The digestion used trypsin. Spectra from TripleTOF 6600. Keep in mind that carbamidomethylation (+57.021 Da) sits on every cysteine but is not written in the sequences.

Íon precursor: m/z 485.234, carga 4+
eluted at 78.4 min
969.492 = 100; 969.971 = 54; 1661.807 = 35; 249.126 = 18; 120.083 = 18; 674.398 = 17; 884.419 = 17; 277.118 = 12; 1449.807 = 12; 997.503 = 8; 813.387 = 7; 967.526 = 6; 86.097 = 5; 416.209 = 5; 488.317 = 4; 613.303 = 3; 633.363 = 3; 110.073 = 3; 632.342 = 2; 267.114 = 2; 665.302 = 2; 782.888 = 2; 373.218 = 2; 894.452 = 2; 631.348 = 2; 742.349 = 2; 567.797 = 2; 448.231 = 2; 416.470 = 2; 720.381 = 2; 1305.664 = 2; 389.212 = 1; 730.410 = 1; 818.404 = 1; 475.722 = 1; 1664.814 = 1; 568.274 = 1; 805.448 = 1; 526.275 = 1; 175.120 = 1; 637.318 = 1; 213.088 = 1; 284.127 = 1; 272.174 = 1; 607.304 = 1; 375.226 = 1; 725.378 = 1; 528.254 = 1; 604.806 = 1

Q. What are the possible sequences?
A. FEPDAIMHLAAESHVDR
Est. probability: 99%

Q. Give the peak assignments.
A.
m/z 86.097: immonium L/I
m/z 110.073: immonium H
m/z 120.083: immonium F
m/z 175.120: y1
m/z 249.126: a2
m/z 277.118: b2
m/z 284.127: int PDA
m/z 389.212: y3
m/z 416.209: y15^4
m/z 526.275: y4
m/z 567.797: y10^2
m/z 613.303: y5
m/z 725.378: y13^2
m/z 742.349: y6
m/z 782.888: y14^2
m/z 813.387: y7
m/z 884.419: y8
m/z 997.503: y9
m/z 1661.807: y15